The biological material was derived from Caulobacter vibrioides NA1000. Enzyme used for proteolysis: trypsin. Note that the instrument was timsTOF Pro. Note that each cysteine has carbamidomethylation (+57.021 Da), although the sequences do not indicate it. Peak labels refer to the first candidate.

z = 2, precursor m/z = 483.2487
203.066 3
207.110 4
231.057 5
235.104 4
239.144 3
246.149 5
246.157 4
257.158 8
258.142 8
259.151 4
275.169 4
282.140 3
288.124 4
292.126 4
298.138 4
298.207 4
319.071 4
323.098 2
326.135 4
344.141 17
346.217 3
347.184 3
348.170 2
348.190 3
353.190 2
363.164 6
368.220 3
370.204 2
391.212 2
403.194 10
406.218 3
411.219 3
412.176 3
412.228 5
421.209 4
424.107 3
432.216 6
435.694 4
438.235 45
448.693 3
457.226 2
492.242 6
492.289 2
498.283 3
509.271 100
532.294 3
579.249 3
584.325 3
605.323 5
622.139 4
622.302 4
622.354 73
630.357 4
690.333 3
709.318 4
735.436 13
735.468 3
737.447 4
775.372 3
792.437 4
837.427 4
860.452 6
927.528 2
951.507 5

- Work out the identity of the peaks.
  y2 at 275.17, y3 at 438.24, y4 at 509.27, y5 at 622.35, y6 at 735.44, y6^2+ at 368.22, b2 at 231.06, b3 at 344.14, b4 at 457.23, y2-H2O at 257.16, y2-NH3 at 258.14, y3-NH3 at 421.21, y4-NH3 at 492.24, y5-NH3 at 605.32, b3-H2O at 326.14, a2 at 203.07, internal YQ at 292.13, internal IAY at 348.19, internal AYQ at 363.16

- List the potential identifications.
  #1 DDLIAYQK [0.99]

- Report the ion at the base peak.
  The peak at m/z 509.271 belongs to y4, i.e. the last 4 residues (AYQK), charge 1+.

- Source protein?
  M16 family peptidase (CCNA_02661, A0A0H3CB39), residues 669 to 676.

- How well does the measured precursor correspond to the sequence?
  Calc. m/z 483.2506, error -3.8 ppm.

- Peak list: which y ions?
  y2, y3, y4, y5 and y6.